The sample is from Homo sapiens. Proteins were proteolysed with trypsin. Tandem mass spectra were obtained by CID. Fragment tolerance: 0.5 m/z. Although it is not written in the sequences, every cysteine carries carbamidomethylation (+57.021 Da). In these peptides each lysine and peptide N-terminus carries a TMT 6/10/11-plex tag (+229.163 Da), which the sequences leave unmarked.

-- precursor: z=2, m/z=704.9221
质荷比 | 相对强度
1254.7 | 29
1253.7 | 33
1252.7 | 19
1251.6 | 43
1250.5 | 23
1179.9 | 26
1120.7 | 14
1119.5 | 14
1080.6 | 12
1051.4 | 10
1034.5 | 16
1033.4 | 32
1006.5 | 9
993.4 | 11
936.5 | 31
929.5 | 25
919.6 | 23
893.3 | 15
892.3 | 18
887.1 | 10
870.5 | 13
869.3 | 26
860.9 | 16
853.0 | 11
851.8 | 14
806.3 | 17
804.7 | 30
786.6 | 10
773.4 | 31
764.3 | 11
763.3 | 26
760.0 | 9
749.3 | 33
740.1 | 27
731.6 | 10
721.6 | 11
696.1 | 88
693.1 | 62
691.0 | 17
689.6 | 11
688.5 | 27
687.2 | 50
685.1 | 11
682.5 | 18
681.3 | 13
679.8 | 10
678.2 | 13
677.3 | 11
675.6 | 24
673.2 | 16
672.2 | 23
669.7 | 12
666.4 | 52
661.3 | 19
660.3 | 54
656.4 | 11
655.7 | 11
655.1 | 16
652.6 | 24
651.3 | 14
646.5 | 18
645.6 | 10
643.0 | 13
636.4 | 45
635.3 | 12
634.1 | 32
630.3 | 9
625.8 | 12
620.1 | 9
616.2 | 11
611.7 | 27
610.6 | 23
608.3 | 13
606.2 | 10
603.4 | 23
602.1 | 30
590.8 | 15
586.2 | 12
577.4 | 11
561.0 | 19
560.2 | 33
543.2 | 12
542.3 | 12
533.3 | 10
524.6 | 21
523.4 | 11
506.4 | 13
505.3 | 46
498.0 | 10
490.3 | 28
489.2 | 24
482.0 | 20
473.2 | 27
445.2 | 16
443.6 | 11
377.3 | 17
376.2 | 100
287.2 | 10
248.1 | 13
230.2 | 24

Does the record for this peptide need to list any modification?
None to report.

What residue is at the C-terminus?
K (lysine).

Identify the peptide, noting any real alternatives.
GWYLGLNK
Chance of being right: 99%

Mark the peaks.
y1: 376.2
y2: 490.3
y3: 603.4
y4: 660.3
y5: 773.4
y6: 936.5
b1: 287.2
b2: 473.2
b3: 636.4
b4: 749.3
b5: 806.3
b7: 1033.4
a2: 445.2
a3: 608.3
precursor-H2O²⁺: 696.1
y1 iso1: 377.3
y4 iso1: 661.3
b7 iso1: 1034.5

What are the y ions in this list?
y1, y2, y3, y4, y5 and y6.

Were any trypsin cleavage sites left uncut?
Missed sites: 0.

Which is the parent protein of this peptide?
Fibroblast growth factor 13 (FGF13, Q92913), residues 168 to 175.

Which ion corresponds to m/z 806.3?
mz=806.3; ion=b5; description=the first 5 residues (GWYLG), charge 1+